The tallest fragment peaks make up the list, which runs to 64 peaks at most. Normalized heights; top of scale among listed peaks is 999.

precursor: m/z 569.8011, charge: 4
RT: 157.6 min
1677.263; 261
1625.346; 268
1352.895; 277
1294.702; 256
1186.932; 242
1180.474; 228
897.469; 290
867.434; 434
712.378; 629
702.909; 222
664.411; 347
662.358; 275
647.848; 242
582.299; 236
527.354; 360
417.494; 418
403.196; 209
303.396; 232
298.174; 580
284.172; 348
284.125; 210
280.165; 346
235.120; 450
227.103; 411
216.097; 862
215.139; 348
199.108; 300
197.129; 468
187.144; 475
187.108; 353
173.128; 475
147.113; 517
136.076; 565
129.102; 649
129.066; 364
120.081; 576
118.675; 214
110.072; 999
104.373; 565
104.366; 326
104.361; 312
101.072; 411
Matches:
1) TNVPHIYAIGDVVGQPM[Oxidation]LAHK, probability 0.90
PTMs: oxidation on M17
Elemental formula: C102H162N28O29S
Calculated monoisotopic mass: 2275.1783 Da
Mass error: -1.3 ppm
Share of listed intensity explained: 35%
Bond coverage: 6 of 20
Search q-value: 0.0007
Protein: Dihydrolipoyl dehydrogenase (lpdA, A0A0H3LMF8)
Position in protein: 422-442
Assigned peaks: 101.072 -> immonium Q, 110.072 -> immonium H, 129.102 -> y1-H2O, 136.076 -> immonium Y, 147.113 -> y1, 216.097 -> b2, 284.172 -> y2, 582.299 -> b11-H2O 2+, 662.358 -> b6, 712.378 -> y6, 897.469 -> y8

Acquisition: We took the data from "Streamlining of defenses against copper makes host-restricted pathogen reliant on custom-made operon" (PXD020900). Origin (species): Bordetella bronchiseptica. Sample conditions: material: cells; medium: Stainer-Scholte medium. Protease used: trypsin. Mass spectrometer: Q Exactive.